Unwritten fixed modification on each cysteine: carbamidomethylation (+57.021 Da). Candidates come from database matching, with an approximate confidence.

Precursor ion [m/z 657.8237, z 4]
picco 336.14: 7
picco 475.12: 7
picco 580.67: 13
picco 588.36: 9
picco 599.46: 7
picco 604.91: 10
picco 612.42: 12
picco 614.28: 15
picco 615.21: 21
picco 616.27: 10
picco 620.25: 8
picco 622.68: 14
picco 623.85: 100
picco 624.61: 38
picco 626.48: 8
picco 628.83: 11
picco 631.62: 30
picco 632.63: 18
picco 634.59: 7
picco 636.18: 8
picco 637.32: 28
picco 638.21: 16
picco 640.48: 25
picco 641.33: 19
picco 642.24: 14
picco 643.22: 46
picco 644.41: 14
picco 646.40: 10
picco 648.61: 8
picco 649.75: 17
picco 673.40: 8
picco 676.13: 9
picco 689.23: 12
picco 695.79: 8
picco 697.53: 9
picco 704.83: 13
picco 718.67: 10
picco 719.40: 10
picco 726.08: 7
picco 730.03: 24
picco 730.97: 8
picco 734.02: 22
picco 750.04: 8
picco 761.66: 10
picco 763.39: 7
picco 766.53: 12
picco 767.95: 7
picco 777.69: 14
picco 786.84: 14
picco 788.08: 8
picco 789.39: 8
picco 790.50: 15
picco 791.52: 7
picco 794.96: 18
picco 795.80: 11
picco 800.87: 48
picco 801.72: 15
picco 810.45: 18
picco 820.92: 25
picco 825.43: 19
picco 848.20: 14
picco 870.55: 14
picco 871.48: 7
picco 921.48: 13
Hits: none found

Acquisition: Cleavage enzyme: trypsin. Fragment ions were generated by CID. Fragments were measured at unit resolution, so match them within 0.5 m/z.